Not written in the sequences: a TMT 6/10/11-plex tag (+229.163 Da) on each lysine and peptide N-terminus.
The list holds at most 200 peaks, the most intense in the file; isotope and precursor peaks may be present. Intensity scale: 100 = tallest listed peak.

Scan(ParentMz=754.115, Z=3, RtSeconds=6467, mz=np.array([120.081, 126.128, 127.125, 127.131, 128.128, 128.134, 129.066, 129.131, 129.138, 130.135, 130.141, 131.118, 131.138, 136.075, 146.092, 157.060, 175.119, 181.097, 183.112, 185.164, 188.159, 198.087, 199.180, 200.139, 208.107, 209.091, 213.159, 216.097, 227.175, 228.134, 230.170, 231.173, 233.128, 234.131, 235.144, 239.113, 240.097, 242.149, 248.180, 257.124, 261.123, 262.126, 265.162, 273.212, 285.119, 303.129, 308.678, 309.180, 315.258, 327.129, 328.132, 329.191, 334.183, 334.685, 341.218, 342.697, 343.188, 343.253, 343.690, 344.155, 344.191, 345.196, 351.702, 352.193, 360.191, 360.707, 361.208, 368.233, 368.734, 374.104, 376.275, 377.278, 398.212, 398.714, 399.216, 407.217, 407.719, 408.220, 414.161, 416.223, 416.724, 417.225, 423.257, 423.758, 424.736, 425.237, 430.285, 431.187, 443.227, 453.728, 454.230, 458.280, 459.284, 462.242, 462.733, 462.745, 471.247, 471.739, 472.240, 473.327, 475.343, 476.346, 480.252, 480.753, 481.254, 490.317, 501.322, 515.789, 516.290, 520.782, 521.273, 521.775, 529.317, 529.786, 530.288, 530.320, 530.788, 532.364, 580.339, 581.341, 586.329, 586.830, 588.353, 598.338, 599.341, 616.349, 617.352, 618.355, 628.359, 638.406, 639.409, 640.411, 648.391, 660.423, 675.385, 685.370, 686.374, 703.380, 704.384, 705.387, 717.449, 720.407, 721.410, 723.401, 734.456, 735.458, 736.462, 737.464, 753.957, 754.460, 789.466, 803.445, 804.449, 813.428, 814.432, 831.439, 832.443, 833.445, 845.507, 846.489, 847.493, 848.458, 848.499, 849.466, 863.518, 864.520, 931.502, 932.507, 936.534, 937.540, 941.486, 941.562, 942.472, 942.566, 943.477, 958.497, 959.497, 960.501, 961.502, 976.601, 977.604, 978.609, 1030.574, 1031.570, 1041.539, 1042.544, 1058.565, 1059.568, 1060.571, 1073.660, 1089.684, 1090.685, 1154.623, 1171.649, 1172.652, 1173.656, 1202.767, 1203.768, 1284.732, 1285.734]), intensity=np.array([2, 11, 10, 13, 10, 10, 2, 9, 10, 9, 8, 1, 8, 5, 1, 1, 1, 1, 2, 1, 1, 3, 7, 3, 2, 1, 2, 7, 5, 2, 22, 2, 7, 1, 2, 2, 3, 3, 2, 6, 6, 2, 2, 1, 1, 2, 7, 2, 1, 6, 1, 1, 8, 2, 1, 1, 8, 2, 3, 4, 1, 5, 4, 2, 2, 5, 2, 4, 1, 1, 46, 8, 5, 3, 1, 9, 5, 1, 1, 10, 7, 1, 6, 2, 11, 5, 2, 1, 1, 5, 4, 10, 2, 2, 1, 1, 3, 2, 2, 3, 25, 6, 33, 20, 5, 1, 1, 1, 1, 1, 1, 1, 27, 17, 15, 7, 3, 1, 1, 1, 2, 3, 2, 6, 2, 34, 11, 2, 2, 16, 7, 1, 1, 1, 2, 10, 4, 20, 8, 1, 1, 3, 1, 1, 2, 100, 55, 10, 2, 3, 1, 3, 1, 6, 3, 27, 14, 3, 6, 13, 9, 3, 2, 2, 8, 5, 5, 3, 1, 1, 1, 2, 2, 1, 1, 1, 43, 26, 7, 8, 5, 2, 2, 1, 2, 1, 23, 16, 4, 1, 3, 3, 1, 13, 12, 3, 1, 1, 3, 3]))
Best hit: DIASSQQVLILQPYVK
Match confidence: 99%
Modifications: only the fixed ones
Theoretical neutral mass: 2259.3244 Da
Explained intensity: 74%
Bonds covered: 15 of 15
Measured neutral mass: 2259.323 Da
Order taken from the database: none
Assignments: 126.128: tag reporter | 127.125: tag reporter | 127.131: tag reporter | 128.128: tag reporter | 128.134: tag reporter | 129.131: tag reporter | 129.138: tag reporter | 130.135: tag reporter | 130.141: tag reporter | 131.138: tag reporter | 136.075: immonium Y | 185.164: int VL-CO | 198.087: int SQ-H2O | 199.180: int LI-CO | 200.139: int QV-CO | 213.159: int VL | 216.097: int SQ | 227.175: int LI | 228.134: int QV | 230.170: whole tag | 231.173: whole tag 13C | 233.128: int PY-CO | 234.131: int PY-CO 13C | 242.149: int LQ | 257.124: int QQ | 261.123: int PY | 262.126: int PY 13C | 285.119: int SSQ-H2O | 303.129: int SSQ | 341.218: int QVL | 344.155: int SQQ | 345.196: b1 | 360.191: int PYV | 368.233: y4^2+ | 368.734: y4^2+ 13C | 376.275: y1 | 377.278: y1 13C | 430.285: a2 | 431.187: int SSQQ | 443.227: int SQQV | 458.280: b2 | 459.284: b2 13C | 475.343: y2 | 476.346: y2 13C | 501.322: a3 | 529.317: b3 | 530.320: b3 13C | 588.353: a4 | 598.338: b4-H2O | 599.341: b4-H2O 13C | 616.349: b4 | 617.352: b4 13C | 618.355: b4 13C2 | 638.406: y3 | 639.409: y3 13C | 640.411: y3 13C2 | 675.385: a5 | 685.370: b5-H2O | 686.374: b5-H2O 13C | 703.380: b5 | 704.384: b5 13C | 705.387: b5 13C2 | 717.449: y4-H2O | 735.458: y4 | 736.462: y4 13C | 737.464: y4 13C2 | 803.445: a6 | 804.449: a6 13C | 813.428: b6-H2O | 814.432: b6-H2O 13C | 831.439: b6 | 832.443: b6 13C | 833.445: b6 13C2 | 846.489: y5-NH3 | 847.493: y5-NH3 13C | 848.499: y5-NH3 13C2 | 863.518: y5 | 864.520: y5 13C | 931.502: a7 | 932.507: a7 13C | 941.486: b7-H2O | 942.472: b7-NH3 | 943.477: b7-NH3 13C | 959.497: b7 | 960.501: b7 13C | 961.502: b7 13C2 | 976.601: y6 | 977.604: y6 13C | 978.609: y6 13C2 | 1030.574: a8 | 1031.570: a8 13C | 1041.539: b8-NH3 | 1042.544: b8-NH3 13C | 1058.565: b8 | 1059.568: b8 13C | 1060.571: b8 13C2 | 1089.684: y7 | 1090.685: y7 13C | 1154.623: b9-NH3 | 1171.649: b9 | 1172.652: b9 13C | 1173.656: b9 13C2 | 1202.767: y8 | 1203.768: y8 13C | 1284.732: b10 | 1285.734: b10 13C

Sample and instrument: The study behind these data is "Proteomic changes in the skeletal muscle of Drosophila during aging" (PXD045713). Sample from Drosophila melanogaster. The proteins underwent trypsin digestion. The instrument was Orbitrap Fusion, and the fragmentation method was HCD.